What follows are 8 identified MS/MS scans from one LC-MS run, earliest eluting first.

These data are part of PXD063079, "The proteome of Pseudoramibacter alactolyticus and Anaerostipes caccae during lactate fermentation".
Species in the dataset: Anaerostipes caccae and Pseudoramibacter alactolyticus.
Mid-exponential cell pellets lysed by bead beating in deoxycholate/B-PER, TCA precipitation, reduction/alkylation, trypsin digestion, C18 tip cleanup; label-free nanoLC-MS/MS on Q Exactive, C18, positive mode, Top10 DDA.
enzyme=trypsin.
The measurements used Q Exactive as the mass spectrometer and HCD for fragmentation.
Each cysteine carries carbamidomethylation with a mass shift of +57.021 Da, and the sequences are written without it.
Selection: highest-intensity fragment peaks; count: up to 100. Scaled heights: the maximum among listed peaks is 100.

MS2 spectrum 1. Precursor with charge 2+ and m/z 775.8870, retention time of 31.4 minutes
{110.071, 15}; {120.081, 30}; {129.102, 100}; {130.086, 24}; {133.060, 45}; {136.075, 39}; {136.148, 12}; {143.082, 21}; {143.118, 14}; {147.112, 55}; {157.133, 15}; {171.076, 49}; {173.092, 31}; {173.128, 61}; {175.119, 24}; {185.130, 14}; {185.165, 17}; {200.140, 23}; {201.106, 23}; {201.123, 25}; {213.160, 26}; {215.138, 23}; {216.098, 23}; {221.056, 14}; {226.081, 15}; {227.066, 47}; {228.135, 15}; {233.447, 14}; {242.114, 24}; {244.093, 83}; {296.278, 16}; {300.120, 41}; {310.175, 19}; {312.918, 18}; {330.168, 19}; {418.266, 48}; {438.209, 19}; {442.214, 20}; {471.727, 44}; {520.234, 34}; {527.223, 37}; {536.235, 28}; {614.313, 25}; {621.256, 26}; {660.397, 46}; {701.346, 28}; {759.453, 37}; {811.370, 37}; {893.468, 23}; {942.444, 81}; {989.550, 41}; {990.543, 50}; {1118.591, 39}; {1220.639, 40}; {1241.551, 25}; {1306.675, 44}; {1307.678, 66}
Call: DQSTETEVLETGIK isolated at M+1 0.99
Bond coverage: 7 of 13; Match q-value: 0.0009; Taxon: Anaerostipes caccae
Peaks accounted for: y1-18 (129.102); y1-17 (130.086); y1 (147.112); a2 (216.098); b2-18 (226.081); b2-17 (227.066); b2 (244.093); internal-TEV (330.168); y4 (418.266); y6 (660.397); y7 (759.453); y9 (989.550); y10 (1118.591); y12 (1306.675); y12 isotope (1307.678)

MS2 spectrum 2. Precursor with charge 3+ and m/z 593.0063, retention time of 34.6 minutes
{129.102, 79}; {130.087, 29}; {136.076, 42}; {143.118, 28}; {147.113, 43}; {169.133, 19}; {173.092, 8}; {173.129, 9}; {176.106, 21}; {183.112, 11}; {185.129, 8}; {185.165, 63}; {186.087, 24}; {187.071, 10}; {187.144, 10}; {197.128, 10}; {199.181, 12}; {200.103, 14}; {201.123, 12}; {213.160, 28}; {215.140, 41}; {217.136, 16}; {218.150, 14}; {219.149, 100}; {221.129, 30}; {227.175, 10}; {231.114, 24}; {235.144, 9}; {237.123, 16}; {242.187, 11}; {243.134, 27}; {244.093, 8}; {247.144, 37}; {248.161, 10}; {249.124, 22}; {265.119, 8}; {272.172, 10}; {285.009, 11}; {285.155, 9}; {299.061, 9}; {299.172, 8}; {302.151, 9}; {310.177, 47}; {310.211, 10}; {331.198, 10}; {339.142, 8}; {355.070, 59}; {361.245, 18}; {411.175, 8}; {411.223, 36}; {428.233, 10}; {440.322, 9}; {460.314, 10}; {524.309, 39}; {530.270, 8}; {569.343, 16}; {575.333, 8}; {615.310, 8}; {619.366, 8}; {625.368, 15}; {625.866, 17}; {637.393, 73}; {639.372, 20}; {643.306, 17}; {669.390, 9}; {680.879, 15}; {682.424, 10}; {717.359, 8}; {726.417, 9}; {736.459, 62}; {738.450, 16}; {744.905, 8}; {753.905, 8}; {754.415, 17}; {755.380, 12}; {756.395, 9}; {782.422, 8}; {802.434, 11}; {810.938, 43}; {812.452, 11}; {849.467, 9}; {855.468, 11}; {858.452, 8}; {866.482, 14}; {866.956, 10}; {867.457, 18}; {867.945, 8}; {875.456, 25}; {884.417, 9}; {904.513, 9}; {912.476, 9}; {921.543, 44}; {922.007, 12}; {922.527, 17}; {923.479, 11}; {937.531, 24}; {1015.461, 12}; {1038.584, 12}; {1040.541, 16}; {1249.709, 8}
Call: VLKVNDGEGQVLLTYK isolated at M+1 0.99
Bond coverage: 12 of 15; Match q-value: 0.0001; Taxon: Anaerostipes caccae
Peaks accounted for: y1-18 (129.102); y1-17 (130.087); immonium Y (136.076); y1 (147.113); a2 (185.165); b2 (213.160); internal-GEG (244.093); internal-GQV (285.155); y2 (310.177); y3 (411.223); b8^2+ (428.233); b4 (440.322); y4 (524.309); y5 (637.393); b6 (669.390); b7 (726.417); y6 (736.459); y14^2+ (782.422); b8 (855.468); y8-17 (904.513); b9 (912.476); y8 (921.543); b10 (1040.541)

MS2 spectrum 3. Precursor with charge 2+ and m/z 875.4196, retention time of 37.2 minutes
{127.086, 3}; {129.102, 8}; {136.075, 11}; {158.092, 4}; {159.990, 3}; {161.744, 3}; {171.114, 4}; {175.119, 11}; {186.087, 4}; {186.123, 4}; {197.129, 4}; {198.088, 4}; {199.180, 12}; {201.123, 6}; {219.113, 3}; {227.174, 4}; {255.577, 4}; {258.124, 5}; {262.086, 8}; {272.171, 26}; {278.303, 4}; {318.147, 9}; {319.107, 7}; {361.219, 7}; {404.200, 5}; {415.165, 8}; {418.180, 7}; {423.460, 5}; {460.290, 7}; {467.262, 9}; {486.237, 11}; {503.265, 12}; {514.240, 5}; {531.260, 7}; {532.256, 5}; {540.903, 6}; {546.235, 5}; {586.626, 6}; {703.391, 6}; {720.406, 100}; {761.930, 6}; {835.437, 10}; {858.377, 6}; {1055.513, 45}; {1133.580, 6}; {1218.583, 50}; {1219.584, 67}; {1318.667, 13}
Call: LGM(ox)NVYGYDPYVSVR isolated at M+1 0.99
Bond coverage: 9 of 14; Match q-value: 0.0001; Taxon: Anaerostipes caccae
Peaks accounted for: immonium Y (136.075); y1-17 (158.092); b2 (171.114); y1 (175.119); internal-M(ox)N (262.086); b3 (318.147); internal-GM(ox)N (319.107); y3 (361.219); b4-17 (415.165); internal-GM(ox)NV (418.180); y4 (460.290); b5-64 (467.262); a5 (503.265); b5-17 (514.240); b5 (531.260); y6-17 (703.391); y6 (720.406); y7 (835.437); y9 (1055.513); y10 (1218.583); y10 isotope (1219.584)

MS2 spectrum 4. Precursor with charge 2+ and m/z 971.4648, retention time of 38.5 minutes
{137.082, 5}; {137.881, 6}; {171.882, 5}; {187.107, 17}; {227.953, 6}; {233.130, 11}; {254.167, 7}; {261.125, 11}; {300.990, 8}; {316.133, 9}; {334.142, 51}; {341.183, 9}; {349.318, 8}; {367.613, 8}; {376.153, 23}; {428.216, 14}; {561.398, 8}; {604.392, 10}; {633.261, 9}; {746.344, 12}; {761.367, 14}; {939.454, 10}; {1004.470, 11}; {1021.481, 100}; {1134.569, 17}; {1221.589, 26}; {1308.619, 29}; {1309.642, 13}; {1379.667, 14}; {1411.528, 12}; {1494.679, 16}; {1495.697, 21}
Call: SVM(ox)IDASSLPYEENIEK isolated at M+1 0.99
Bond coverage: 9 of 16; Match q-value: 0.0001; Taxon: Anaerostipes caccae
Peaks accounted for: b2 (187.107); internal-M(ox)I-28 (233.130); internal-M(ox)I (261.125); b3-18 (316.133); b3 (334.142); internal-M(ox)ID (376.153); y6 (761.367); y8 (1021.481); y9 (1134.569); y10 (1221.589); y11 (1308.619); y12 (1379.667); y13 (1494.679)

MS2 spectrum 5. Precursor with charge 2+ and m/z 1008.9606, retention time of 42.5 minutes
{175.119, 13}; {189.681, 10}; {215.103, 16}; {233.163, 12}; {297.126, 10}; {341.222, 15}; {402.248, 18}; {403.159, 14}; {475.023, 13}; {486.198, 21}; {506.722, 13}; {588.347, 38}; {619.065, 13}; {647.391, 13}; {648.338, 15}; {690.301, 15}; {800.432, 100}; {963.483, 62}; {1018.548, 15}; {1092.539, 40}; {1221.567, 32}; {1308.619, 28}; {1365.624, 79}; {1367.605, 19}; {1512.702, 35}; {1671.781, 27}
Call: DVMGTFGSEEYPDSVNIR isolated at M+1 0.99
Bond coverage: 12 of 17; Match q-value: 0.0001; Taxon: Anaerostipes caccae
Peaks accounted for: y1 (175.119); b2 (215.103); y3 (402.248); b4 (403.159); b5-18 (486.198); y5 (588.347); b7-18 (690.301); y7 (800.432); y8 (963.483); y9 (1092.539); y10 (1221.567); y11 (1308.619); y12 (1365.624); y13 (1512.702)

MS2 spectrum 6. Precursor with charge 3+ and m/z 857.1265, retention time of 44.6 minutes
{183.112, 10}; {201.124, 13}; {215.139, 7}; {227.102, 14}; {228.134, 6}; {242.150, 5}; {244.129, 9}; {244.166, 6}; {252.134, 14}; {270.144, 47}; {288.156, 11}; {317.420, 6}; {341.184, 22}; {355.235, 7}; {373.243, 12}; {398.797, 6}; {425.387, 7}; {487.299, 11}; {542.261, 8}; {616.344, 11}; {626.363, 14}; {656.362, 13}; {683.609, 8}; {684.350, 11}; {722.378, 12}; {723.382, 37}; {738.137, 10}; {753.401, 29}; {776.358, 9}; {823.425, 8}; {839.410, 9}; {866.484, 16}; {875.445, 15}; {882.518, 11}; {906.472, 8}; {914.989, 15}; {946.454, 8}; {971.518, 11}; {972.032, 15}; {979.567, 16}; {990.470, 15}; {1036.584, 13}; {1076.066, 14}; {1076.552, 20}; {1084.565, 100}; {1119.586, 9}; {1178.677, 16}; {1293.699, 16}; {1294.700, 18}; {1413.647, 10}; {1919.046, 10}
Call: ISSIPEINANHVDAQIIHEAAIGR isolated at M+1 0.99
Bond coverage: 10 of 23; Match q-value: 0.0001; Taxon: Anaerostipes caccae
Peaks accounted for: b2-18 (183.112); b2 (201.124); internal-PE (227.102); internal-IN (228.134); internal-QI (242.150); b3-18 (270.144); b3 (288.156); internal-QII (355.235); y5 (487.299); y6 (616.344); y7 (753.401); y8 (866.484); y18^2+ (971.518); y9 (979.567); y20^2+ (1084.565); y12 (1293.699); y12 isotope (1294.700)

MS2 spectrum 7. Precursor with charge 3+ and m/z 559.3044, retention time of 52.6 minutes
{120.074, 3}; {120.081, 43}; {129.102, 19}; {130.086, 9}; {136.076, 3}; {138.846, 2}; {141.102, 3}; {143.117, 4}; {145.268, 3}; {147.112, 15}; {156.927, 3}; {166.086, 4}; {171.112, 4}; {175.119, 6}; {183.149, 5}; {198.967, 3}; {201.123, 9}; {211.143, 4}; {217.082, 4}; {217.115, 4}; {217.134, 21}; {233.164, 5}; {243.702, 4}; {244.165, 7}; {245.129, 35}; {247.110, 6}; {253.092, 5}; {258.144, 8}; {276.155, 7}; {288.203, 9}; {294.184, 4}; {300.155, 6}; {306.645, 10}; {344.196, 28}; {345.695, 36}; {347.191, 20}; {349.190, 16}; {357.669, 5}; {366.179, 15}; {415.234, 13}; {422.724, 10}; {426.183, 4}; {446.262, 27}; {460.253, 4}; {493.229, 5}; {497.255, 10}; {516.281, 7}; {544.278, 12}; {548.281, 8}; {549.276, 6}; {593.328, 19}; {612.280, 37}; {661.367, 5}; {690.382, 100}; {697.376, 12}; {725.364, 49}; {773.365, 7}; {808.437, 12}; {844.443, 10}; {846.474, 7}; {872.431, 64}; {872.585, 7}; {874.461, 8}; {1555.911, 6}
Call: VM(ox)IHDIFIPFVAEK isolated at M+1 0.98
Bond coverage: 11 of 13; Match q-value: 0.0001; Taxon: Anaerostipes caccae
Peaks accounted for: immonium F (120.081); y1-18 (129.102); y1-17 (130.086); internal-VA-28 (143.117); y1 (147.112); internal-VA (171.112); internal-IP-28 (183.149); internal-IP (211.143); internal-PF-28 (217.134); internal-PF (245.129); b2 (247.110); internal-HD (253.092); y2-18 (258.144); y2 (276.155); internal-VAE (300.155); b5^2+ (306.645); internal-PFV (344.196); y6^2+ (345.695); y3 (347.191); internal-IHD (366.179); internal-PFVA (415.234); y4 (446.262); b4 (497.255); internal-PFVAE (544.278); b5-64 (548.281); y5 (593.328); b5 (612.280); b6-64 (661.367); y6 (690.382); b6 (725.364); b7-64 (808.437); b7 (872.431)

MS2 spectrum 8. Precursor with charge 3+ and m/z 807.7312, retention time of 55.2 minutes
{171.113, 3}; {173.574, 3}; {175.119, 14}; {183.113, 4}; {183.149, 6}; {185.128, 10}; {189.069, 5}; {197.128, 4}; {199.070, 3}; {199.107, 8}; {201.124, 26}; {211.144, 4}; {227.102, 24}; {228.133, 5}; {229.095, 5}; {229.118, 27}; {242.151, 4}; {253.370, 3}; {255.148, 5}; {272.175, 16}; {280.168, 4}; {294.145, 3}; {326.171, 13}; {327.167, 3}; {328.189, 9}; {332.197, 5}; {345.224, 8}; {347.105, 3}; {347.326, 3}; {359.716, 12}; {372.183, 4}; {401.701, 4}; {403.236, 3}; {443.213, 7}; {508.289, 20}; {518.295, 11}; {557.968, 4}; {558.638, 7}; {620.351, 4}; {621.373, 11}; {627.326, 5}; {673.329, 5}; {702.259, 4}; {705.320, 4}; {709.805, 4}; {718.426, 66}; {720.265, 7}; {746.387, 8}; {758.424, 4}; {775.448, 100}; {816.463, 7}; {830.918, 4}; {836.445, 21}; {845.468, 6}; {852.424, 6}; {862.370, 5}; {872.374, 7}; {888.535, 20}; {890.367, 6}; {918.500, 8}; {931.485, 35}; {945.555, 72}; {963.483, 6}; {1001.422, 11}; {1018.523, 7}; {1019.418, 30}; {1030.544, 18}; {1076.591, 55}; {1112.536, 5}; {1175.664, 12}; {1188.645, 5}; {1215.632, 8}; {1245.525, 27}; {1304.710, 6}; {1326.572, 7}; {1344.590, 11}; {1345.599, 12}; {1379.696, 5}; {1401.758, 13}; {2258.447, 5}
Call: WIGGTSAGCEPEVMGLGPIYAVR isolated at M+1 0.99
Bond coverage: 13 of 22; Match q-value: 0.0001; Taxon: Pseudoramibacter alactolyticus
Peaks accounted for: internal-IG (171.113); y1 (175.119); internal-PI-28 (183.149); internal-MG (189.069); internal-EP-28 (199.107); internal-EV-28 (201.124); internal-PI (211.144); internal-EP (227.102); internal-IGG (228.133); internal-EV (229.118); a2 (272.175); internal-PEV (326.171); y3 (345.224); internal-GCE (347.105); y6^2+ (359.716); y4 (508.289); y5 (621.373); b7 (673.329); y6 (718.426); y7-17 (758.424); y7 (775.448); b9-18 (872.374); y8 (888.535); y9 (945.555); b10-18 (1001.422); b10 (1019.418); y10 (1076.591); y11 (1175.664); b12 (1245.525); y12 (1304.710); b13-18 (1326.572); b13 (1344.590); b13 isotope (1345.599); y13 (1401.758)